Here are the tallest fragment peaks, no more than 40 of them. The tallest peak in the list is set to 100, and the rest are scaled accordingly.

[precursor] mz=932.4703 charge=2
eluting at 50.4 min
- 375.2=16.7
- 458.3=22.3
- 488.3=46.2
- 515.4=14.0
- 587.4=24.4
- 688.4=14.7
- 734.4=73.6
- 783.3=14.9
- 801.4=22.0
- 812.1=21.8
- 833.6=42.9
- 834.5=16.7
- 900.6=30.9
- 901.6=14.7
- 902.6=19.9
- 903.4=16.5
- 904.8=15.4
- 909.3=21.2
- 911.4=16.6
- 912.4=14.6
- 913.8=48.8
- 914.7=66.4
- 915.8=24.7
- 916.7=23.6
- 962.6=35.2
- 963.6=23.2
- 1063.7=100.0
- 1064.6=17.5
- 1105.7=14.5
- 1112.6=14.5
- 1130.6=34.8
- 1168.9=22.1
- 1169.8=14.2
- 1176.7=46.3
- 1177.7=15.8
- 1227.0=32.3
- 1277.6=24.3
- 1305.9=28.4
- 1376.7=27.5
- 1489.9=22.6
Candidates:
#1 TEAEQQ[+0.9840]ITEVFVLAER [high]
#2 TEAEQ[+0.9840]QITEVFVLAER [very low]
The site of the modification is ambiguous.
Modified residues: deamidation on Q6 | Molecular formula: C81H130N20O30 | Matched intensity: 61% | Cleavages seen: 9 of 15 | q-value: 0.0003 | Protein: Proliferation marker protein Ki-67 (MKI67, P46013) | Position in protein: 3099-3114 | Protein's organism: Homo sapiens | Neutral mass: 1862.926 Da
Assignments under the best match:
- 375.2=16.7 <y3>
- 458.3=22.3 <?>
- 488.3=46.2 <y4>
- 515.4=14.0 <?>
- 587.4=24.4 <y5>
- 688.4=14.7 <b6>
- 734.4=73.6 <y6>
- 783.3=14.9 <b7-H2O>
- 801.4=22.0 <b7>
- 812.1=21.8 <?>
- 833.6=42.9 <y7>
- 834.5=16.7 <y7 13C>
- 900.6=30.9 <?>
- 901.6=14.7 <?>
- 902.6=19.9 <b8>
- 903.4=16.5 <?>
- 904.8=15.4 <?>
- 909.3=21.2 <?>
- 911.4=16.6 <?>
- 912.4=14.6 <?>
- 913.8=48.8 <?>
- 914.7=66.4 <?>
- 915.8=24.7 <?>
- 916.7=23.6 <?>
- 962.6=35.2 <y8>
- 963.6=23.2 <y8 13C>
- 1063.7=100.0 <y9>
- 1064.6=17.5 <y9 13C>
- 1105.7=14.5 <?>
- 1112.6=14.5 <b10-H2O>
- 1130.6=34.8 <b10>
- 1168.9=22.1 <?>
- 1169.8=14.2 <?>
- 1176.7=46.3 <y10>
- 1177.7=15.8 <y10 13C>
- 1227.0=32.3 <?>
- 1277.6=24.3 <b11>
- 1305.9=28.4 <y11>
- 1376.7=27.5 <b12>
- 1489.9=22.6 <b13>

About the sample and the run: This one is from Homo sapiens. Recorded for this sample: strain: HEK293T; material: cells; treatment: bait: MALAT1-targeting guide RNA; method: CARPID proximity labelling, LC-MS/MS. Protease used: trypsin. Fragments were measured at unit resolution, so match them within 0.5 m/z.